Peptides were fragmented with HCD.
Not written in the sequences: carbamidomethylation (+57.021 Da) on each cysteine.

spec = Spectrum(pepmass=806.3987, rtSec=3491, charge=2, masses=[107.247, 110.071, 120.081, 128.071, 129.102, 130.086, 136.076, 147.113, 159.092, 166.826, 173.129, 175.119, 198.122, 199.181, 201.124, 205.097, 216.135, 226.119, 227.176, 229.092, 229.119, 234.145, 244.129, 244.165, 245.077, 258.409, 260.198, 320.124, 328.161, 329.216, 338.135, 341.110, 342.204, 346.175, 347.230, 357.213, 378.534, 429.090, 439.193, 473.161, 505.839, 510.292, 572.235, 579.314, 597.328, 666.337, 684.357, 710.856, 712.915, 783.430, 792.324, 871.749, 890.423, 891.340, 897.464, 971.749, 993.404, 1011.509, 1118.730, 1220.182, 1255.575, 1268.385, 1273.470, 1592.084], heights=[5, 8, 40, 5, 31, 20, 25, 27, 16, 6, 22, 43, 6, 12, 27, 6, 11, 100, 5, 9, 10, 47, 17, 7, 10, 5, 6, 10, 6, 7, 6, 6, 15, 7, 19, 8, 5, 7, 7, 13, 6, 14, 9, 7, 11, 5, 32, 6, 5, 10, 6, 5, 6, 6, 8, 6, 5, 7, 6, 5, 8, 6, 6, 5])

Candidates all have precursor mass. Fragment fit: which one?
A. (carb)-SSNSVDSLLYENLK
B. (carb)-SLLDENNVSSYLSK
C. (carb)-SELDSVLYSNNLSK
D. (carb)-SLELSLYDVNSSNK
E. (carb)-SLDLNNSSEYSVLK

Selected: B, (carb)-SLLDENNVSSYLSK.

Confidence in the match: very high
Fragment assignments: y1-H2O = 129.102; y1-NH3 = 130.086; imm Y = 136.076; y1 = 147.113; internal LS-CO = 173.129; internal LL-CO = 199.181; internal LS = 201.124; a2 = 216.135; b2-H2O = 226.119; internal LL = 227.176; internal NN = 229.092; internal LD = 229.119; y2 = 234.145; b2 = 244.129; internal DE = 245.077; internal SSY-H2O = 320.124; internal NNV = 328.161; a3 = 329.216; internal SSY = 338.135; internal LLD = 342.204; y3 = 347.230; b3 = 357.213; internal DENN = 473.161; y4 = 510.292; y5-H2O = 579.314; y5 = 597.328; y6-H2O = 666.337; y6 = 684.357; y7 = 783.430; y8 = 897.464; y9 = 1011.509; y11 = 1255.575